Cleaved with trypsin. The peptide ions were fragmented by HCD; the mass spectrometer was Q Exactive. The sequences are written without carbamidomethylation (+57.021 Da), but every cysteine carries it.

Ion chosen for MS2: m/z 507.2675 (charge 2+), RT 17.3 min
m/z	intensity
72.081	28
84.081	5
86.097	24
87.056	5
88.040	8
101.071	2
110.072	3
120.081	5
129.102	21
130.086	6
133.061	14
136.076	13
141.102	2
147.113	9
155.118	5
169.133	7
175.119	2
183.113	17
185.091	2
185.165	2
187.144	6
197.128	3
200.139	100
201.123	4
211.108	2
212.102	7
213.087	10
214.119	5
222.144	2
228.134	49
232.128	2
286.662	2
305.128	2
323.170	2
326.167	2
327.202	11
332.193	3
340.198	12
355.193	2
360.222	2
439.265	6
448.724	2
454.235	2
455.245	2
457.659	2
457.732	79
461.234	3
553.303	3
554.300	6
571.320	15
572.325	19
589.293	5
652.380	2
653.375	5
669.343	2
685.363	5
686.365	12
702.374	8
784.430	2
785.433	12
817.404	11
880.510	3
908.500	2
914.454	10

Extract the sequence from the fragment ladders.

In neutral form, the 2+ precursor at m/z 507.2675 has a mass of 1012.520 Da.

The y series goes from the C-terminus, and its starting value is water plus a proton (19.018):
y1 147.113: +128.095 = K
y3 332.193: +185.080 = a mass that would fit A + N, or G + Q
y4 461.234: +129.041 = E
y5 589.293: +128.059 = Q
y6 702.374: +113.081 = L/I
y7 817.404: +115.030 = D
y8 914.454: +97.050 = P
Gap between the last y ion and the whole peptide (MH+): 99.07 = V

Reading from the N-terminal end, the b series starts at a proton (1.007):
b2 197.128: +196.121 = a mass that would fit P + V
b? 553.303: +356.175 = an unassigned stretch

These steps get as far as VPDLQE{185.080}K, leaving the gaps open. L stands for leucine or isoleucine, which have the same mass.

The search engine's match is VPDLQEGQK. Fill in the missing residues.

GQ accounts for the 185.080 gap (calc. 185.080).
The peptide's calculated mass is 1012.519 Da.

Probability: 99%
Peak labels: y1+ 147.113, y3+ 332.193, y4+ 461.234, y5+ 589.293, y6+ 702.374, y7+ 817.404, y8+ 914.454, y8++ 457.732, b2+ 197.128, b5+ 553.303, y1-H2O+ 129.102, y1-NH3+ 130.086, y8-H2O++ 448.724, a2+ 169.133, Imm-V 72.081, Imm-K-NH3 84.081, Imm-L/I 86.097, Imm-D 88.040, Imm-Q 101.071